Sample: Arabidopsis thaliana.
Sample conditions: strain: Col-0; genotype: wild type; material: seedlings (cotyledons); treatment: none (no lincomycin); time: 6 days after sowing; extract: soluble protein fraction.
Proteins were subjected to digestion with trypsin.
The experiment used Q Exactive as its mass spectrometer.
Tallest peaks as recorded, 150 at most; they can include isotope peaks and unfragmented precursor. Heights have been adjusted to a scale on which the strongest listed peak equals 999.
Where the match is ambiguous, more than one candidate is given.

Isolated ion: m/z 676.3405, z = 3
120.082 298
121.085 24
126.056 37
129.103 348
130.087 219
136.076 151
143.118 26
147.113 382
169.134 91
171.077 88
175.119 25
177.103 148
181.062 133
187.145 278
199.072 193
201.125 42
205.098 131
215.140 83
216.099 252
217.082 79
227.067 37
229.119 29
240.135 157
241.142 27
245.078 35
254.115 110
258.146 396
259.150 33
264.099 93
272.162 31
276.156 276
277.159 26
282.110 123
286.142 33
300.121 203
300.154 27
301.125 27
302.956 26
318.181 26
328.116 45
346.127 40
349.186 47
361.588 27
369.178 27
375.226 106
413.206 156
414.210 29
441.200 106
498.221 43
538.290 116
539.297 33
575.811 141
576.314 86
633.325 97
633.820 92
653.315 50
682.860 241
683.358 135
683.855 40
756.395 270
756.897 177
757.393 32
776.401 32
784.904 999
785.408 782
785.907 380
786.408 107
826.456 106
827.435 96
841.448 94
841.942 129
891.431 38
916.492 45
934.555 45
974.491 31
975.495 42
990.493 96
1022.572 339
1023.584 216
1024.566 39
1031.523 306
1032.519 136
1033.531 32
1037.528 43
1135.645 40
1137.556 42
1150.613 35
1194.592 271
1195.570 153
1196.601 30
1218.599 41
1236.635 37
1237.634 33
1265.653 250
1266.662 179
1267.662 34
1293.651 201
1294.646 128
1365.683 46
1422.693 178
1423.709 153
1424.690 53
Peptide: [Formyl]-ESTLGFVDLLRDDYVEK
ID confidence: toss-up, 40%
Competing matches: ES[Formyl]TLGFVDLLRDDYVEK (long shot, 35%); EST[Formyl]LGFVDLLRDDYVEK (long shot, 10%)
Localization is not certain.
Protein: Ribulose bisphosphate carboxylase large chain (rbcL, O03042) | Protein positions: 340-356 | Protein's organism: Arabidopsis thaliana | Precursor neutral mass: 2026.000 Da
Interpreted peaks, assuming the first: imm. F at 120.082 | imm. F iso1 at 121.085 | y1-H2O at 129.103 | y1-NH3 at 130.087 | imm. Y at 136.076 | y1 at 147.113 | int GF-CO at 177.103 | int TL-CO at 187.145 | int DL-CO at 201.125 | int GF at 205.098 | int TL at 215.140 | a2 at 217.082 | b2-H2O at 227.067 | int DL at 229.119 | b2 at 245.078 | y2-H2O at 258.146 | y2-H2O iso1 at 259.150 | int TLG at 272.162 | y2 at 276.156 | y2 iso1 at 277.159 | int LGF at 318.181 | b3-H2O at 328.116 | b3 at 346.127 | y3 at 375.226 | b4-H2O at 441.200 | b5-H2O at 498.221 | y4 at 538.290 | y4 iso1 at 539.297 | y9++ at 575.811 | y9++ iso1 at 576.314 | y10++ at 633.325 | y5 at 653.315 | y11++ at 682.860 | y11++ iso1 at 683.358 | y11++ iso2 at 683.855 | y12++ at 756.395 | y12++ iso1 at 756.897 | y12++ iso2 at 757.393 | y13++ at 784.904 | y13++ iso1 at 785.408 | y13++ iso2 at 785.907 | y13++ iso3 at 786.408 | y14++ at 841.448 | y14++ iso1 at 841.942 | b9 at 990.493 | y8 at 1037.528 | y9 at 1150.613 | y10 at 1265.653 | y10 iso1 at 1266.662 | y10 iso2 at 1267.662